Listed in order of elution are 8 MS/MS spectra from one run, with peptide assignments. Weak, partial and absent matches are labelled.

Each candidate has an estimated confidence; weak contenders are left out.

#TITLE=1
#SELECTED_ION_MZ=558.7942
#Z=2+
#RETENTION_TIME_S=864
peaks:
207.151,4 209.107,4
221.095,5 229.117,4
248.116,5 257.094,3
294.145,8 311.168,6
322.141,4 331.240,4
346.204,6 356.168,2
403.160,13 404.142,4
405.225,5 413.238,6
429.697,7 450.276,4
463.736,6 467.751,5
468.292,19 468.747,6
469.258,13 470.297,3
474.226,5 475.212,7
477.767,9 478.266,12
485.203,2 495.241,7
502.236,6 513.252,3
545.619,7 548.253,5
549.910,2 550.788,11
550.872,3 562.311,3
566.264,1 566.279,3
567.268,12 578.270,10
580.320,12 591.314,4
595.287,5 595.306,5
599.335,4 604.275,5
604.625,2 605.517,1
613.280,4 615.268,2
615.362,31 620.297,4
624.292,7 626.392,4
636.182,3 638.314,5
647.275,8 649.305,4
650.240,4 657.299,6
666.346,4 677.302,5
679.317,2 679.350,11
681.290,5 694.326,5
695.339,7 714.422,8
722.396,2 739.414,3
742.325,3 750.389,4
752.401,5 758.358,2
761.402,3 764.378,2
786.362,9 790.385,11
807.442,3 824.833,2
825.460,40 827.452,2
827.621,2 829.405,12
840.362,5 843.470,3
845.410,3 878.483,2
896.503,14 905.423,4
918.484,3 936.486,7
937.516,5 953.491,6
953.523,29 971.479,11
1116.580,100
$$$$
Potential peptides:
- YGAE(-18.01)VFHALK [90%]
PTMs: dehydration on E4 | Error: -2.3 ppm | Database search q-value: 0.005
Fragment ions:
ion	m/z
b2	221.095
y3	331.240
b4	403.160
y7(2+)	413.238
y4	468.292
y9-NH3(2+)	468.747
internal FHAL	469.258
b5	502.236
y5	615.362
b6	649.305
y6	714.422
b7	786.362
y7-H2O	807.442
y7	825.460
y8-H2O	878.483
y8	896.503
y9-NH3	936.486
y9	953.523

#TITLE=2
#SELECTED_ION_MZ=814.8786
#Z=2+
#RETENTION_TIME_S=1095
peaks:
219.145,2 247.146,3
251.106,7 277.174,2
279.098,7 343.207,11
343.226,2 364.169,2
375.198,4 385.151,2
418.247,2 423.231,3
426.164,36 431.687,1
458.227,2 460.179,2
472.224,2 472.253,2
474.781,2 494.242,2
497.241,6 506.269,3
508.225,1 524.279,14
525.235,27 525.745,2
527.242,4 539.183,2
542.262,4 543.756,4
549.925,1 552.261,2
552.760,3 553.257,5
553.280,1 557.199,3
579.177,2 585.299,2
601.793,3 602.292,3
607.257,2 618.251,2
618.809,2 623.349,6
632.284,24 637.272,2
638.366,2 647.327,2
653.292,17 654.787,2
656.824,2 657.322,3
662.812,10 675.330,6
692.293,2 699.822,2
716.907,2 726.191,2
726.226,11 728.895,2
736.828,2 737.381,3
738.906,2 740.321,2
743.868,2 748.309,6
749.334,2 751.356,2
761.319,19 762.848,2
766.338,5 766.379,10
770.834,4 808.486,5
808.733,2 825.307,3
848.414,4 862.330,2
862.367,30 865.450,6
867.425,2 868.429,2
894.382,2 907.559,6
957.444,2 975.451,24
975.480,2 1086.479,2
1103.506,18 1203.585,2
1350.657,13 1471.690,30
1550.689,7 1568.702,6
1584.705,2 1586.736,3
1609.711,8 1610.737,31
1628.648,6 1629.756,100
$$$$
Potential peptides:
- DYFVQLTEC(+57.02)EPAR at M+1 [99%]
PTMs: carbamidomethylation on C9 | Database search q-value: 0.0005
Fragment ions:
ion	m/z
a2	251.106
b2	279.098
y3	343.207
b3	426.164
y7(2+)	431.687
y4	472.253
a4	497.241
b4	525.235
y9-NH3(2+)	543.756
y9(2+)	552.261
y9(2+) M+1	552.760
y9(2+) M+2	553.257
y10(2+)	601.793
y10(2+) M+1	602.292
y5	632.284
b5	653.292
y11(2+)	675.330
y6	761.319
b6	766.379
y7	862.367
b7	867.425
b7 M+1	868.429
y8-H2O	957.444
y8	975.451
y9-NH3	1086.479
y9	1103.506

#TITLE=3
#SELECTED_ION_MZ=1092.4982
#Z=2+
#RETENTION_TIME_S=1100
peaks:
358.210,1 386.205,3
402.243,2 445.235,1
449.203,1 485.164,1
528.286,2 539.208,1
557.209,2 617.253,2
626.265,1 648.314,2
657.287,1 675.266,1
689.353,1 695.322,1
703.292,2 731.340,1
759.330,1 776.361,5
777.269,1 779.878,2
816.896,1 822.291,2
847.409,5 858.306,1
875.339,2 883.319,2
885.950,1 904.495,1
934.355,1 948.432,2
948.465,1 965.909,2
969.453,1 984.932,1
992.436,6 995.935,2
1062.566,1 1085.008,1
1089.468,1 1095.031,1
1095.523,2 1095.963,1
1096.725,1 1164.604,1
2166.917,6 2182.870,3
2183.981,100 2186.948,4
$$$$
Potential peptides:
- SIGQDDSGDFTLTAQDMGAVR [90%]
PTMs: none | Error: +0.8 ppm | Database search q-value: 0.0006 | Specificity: one end was not made by the enzyme
Fragment ions:
ion	m/z
a4	358.210
b4	386.205
y4	402.243
y6	648.314
b7	703.292
y7	776.361
y8	847.409
b9-NH3	858.306
b9	875.339
y9	948.465
y19(2+)	992.436
precursor	2183.981

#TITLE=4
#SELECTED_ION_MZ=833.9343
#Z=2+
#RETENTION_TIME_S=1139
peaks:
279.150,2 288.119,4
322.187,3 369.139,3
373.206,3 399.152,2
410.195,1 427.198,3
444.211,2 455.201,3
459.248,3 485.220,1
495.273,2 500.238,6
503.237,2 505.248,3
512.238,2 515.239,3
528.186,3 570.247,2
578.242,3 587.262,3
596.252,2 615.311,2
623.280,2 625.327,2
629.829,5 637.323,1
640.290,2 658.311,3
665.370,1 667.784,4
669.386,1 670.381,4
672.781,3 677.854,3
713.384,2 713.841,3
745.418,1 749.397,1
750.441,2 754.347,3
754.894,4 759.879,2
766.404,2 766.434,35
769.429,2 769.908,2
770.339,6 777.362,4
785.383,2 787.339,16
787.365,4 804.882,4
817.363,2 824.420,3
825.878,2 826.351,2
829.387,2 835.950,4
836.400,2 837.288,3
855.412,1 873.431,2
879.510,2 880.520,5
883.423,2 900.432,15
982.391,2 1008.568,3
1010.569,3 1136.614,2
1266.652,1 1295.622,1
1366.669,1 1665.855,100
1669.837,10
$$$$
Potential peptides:
- SAELEQELPPLHFR at M+1 [99%]
PTMs: none | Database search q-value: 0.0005
Fragment ions:
ion	m/z
b3	288.119
y2	322.187
y3	459.248
internal PLHF	495.273
internal ELEQ	500.238
b5-H2O	512.238
b6-H2O	640.290
b6	658.311
y5	669.386
y6-NH3	749.397
y6	766.434
b7	787.339
precursor-H2O(2+)	824.420
y7	879.510
y7 M+1	880.520
b8	900.432
y8	1008.568
y9	1136.614
precursor	1665.855

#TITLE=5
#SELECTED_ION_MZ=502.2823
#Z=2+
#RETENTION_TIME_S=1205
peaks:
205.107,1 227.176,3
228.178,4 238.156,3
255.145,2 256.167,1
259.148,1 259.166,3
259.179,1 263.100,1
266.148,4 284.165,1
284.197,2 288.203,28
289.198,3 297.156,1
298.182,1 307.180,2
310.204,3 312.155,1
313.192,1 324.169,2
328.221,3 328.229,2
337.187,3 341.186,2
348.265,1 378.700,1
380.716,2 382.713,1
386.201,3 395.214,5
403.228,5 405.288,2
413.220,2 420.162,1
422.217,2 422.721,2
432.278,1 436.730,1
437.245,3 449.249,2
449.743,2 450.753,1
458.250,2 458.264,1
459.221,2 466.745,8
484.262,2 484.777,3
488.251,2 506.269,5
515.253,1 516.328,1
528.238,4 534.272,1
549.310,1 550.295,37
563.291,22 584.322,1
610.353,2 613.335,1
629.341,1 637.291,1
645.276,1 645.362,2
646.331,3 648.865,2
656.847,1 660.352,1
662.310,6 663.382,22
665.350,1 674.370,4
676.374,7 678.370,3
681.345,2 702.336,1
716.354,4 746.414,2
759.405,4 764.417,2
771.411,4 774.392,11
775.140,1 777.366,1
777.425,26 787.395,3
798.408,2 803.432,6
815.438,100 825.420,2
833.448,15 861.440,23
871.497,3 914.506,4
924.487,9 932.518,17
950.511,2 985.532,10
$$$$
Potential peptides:
- AVS(-18.01)TLFDLR [55%]
- AVST(-18.01)LFDLR [35%]
Fragment ions (first sequence):
ion	m/z
internal FD	263.100
y2	288.203
b4	341.186
y6(2+)	382.713
y3-NH3	386.201
y3	403.228
y8-NH3(2+)	458.250
y4	550.295
y5-H2O	645.362
y5	663.382
b7	716.354
y6-H2O	746.414
y6	764.417
y7-H2O	815.438
y7	833.448
y8-H2O	914.506
y8	932.518

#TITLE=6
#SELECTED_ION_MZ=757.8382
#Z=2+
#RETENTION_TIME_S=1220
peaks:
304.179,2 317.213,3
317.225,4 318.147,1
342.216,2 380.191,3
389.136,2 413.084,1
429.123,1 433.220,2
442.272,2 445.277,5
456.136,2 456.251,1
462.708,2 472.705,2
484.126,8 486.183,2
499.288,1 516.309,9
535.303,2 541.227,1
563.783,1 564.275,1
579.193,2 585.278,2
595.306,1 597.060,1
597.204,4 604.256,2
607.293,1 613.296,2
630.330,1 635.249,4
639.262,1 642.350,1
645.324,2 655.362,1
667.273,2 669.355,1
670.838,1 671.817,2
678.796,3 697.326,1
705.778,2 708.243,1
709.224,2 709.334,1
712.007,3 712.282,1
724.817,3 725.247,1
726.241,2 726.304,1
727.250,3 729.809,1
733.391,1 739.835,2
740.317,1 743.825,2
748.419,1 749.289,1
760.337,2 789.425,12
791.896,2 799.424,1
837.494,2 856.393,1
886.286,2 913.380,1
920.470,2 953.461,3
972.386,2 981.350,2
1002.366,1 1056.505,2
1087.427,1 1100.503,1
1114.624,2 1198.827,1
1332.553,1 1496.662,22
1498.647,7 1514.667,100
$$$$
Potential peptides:
- SADDALEC(+57.02)IAQAVK and an aluminium ion in place of three protons (+23.958 Da), position not fixed by the fragments [90%]
Fragment ions:
ion	m/z
y3	317.213
b4	413.084
y4	445.277
b5	484.126
y5-NH3	499.288
y5	516.309
b6-H2O	579.193
b6	597.204
y12(2+)	678.796
b7-H2O	708.243
b7	726.241
y7	789.425
b8	886.286
b9-H2O	981.350
precursor	1514.667

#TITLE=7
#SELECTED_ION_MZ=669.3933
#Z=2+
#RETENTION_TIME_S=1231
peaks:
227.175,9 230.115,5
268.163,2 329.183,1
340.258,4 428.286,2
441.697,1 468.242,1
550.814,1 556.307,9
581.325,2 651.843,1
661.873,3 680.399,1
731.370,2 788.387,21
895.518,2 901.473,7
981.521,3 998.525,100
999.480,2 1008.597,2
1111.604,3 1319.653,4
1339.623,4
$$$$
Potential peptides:
- ILIPIGAEDQLR [90%]
PTMs: none | Error: +0.4 ppm | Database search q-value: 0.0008 | Specificity: one end was not made by the enzyme
Fragment ions:
ion	m/z
b2	227.175
internal PIG	268.163
b3	340.258
internal PIGAE	468.242
y10(2+)	556.307
y6	731.370
y7	788.387
y8	901.473
y9	998.525
y10	1111.604

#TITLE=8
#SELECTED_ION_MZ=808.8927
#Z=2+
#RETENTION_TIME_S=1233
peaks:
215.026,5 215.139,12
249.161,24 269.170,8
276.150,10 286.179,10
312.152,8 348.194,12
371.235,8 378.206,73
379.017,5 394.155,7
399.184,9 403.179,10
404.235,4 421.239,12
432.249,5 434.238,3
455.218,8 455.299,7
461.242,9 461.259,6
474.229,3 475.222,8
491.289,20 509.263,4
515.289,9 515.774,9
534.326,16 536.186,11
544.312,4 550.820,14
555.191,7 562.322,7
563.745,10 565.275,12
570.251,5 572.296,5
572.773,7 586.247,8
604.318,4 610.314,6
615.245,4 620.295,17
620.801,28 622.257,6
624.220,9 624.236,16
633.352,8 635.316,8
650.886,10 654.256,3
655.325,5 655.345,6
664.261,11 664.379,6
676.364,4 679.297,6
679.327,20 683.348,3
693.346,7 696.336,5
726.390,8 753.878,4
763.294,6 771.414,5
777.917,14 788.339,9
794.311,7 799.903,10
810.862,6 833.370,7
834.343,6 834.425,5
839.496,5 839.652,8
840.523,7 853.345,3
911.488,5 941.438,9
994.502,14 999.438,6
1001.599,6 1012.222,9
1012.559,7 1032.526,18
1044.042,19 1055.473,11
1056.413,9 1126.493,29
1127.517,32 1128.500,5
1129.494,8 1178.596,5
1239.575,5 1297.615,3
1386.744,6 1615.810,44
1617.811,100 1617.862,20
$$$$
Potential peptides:
- TIYLAGGC(+57.02)FW(+15.99)GVEK [45%]
Fragment ions:
ion	m/z
b2	215.139
y2	276.150
b3	378.206
y4	432.249
b4	491.289
a5	534.326
b5-H2O	544.312
b5	562.322
y10(2+)	563.745
y11(2+)	620.295
b7	676.364
precursor-H2O(2+)	799.903
y9	1055.473
y10	1126.493
y11	1239.575

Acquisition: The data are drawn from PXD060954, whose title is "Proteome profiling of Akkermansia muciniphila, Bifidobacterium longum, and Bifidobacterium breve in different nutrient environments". This sample is of Akkermansia muciniphila ATCC BAA-835 origin. Experimental condition: strain: ATCC BAA-835; treatment: monoculture; medium: BHI base medium; material: cell pellet; time: 24 h. The protease here was trypsin. The instrument was timsTOF Pro.